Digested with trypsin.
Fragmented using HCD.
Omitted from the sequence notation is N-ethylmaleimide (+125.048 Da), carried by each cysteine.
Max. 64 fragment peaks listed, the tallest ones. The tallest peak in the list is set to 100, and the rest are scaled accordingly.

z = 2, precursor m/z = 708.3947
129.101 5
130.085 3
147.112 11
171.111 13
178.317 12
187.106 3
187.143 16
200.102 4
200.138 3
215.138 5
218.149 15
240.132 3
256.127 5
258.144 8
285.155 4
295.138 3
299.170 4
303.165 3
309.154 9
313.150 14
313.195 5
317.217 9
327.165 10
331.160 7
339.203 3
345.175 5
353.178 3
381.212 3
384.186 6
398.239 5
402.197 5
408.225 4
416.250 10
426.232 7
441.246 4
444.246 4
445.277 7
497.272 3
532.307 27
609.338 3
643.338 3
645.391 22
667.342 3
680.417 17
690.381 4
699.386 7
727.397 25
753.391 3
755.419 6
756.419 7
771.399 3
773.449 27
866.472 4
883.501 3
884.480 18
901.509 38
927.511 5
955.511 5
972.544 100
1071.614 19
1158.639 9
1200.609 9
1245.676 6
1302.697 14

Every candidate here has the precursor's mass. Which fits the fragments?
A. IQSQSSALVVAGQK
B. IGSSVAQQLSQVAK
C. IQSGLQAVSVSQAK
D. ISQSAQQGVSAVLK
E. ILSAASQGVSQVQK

Option B.

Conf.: 0.99
Annotation:
y1+ 147.112
y2+ 218.149
y3+ 317.217
y4+ 445.277
y5+ 532.307
y6+ 645.391
y7+ 773.449
y8+ 901.509
y9+ 972.544
y10+ 1071.614
y11+ 1158.639
y12+ 1245.676
y13+ 1302.697
b2+ 171.111
b3+ 258.144
b4+ 345.175
b5+ 444.246
b7+ 643.338
b8+ 771.399
b9+ 884.480
y1-H2O+ 129.101
y1-NH3+ 130.085
y2-H2O+ 200.138
y7-NH3+ 756.419
y8-H2O+ 883.501
y9-NH3+ 955.511
b3-H2O+ 240.132
b4-H2O+ 327.165
b5-H2O+ 426.232
b6-H2O+ 497.272
b8-H2O+ 753.391
b9-H2O+ 866.472
a5+ 416.250
p-H2O++ 699.386
int(SV) 187.106
int(AQ) 200.102
int(VAQ) 299.170
int(GSSV) 331.160
int(AQQL) 441.246